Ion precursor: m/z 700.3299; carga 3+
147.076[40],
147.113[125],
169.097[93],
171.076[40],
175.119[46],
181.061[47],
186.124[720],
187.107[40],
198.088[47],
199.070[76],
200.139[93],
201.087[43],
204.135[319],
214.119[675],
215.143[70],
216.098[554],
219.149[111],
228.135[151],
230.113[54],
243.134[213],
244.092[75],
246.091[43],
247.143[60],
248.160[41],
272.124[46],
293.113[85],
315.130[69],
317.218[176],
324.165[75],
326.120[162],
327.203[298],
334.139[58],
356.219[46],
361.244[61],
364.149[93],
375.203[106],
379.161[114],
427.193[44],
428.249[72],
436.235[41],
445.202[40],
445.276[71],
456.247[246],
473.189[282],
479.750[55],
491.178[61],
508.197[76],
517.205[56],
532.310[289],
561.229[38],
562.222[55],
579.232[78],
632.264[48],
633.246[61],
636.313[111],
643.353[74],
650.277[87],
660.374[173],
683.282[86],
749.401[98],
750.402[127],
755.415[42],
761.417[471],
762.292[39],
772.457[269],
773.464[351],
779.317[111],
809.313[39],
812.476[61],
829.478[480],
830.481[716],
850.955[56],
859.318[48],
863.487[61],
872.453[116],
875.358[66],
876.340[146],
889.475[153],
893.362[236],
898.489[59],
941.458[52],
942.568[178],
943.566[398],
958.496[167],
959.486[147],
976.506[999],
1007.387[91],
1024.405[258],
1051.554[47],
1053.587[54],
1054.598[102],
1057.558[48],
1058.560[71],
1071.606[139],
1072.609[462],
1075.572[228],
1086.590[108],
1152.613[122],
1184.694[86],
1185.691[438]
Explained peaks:
- 976.506: y9
- 186.124: y2-18
- 216.098: b2
- 761.417: y7
- 204.135: y2
- 532.310: y5
- 1024.405: b9
- 893.362: b8
- 1075.572: y10
- 317.218: y3
- 660.374: y6
- 958.496: y9-18
- 889.475: y8
- 959.486: y9-17
- 876.340: b8-17
- 147.113: y1
- 872.453: y8-17
- 379.161: b3
- 779.317: b7
- 364.149: int YEA
- 1007.387: b9-17
- 650.277: b6
- 199.070: b2-17
- 428.249: y4-17
- 445.276: y4
- 315.130: int AEN
- 875.358: b8-18
- 633.246: b6-17
- 491.178: b4-17
- 479.750: y9-18^2+
- 1057.558: y10-18
- 632.264: b6-18
- 198.088: b2-18
- 272.124: int EAA
- 436.235: y8-18^2+
- 445.202: int SQTQ
- 187.107: y2-17
- 762.292: b7-17
- 561.229: b5-18
Proposed peptides:
- TNYEAAENMVSQTQSQLGK, probability 0.99
Formula: C86H139N25O34S | Calculated monoisotopic mass: 2097.9637 Da | Matched intensity: 44% | Backbone bonds with an ion: 15 of 18 | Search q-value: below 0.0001 | Residues whose order the peaks leave open: T1-N2, E4-A6
Apparently also in the isolation window: NVIEIGPGTGVLTK/2 at m/z 699.41, with b2 214.119, y2 248.160, b3 327.203, y3 361.244, b4 456.247, y8 772.457, y9 829.478, y10 942.568, y11 1071.606, y12 1184.694

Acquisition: The sample material stems from Maribacter sp. MAR_2009_72. Sample details: strain: MAR_2009_72 (DSM 29384); material: cells; medium: HaHa_100V with 0.3 g/L casamino acids; treatment: galactose; dose: 2 g/L; time: harvest at OD600 0.25. Proteolysis was carried out with trypsin. Recorded with HCD fragmentation (instrument: Q Exactive HF).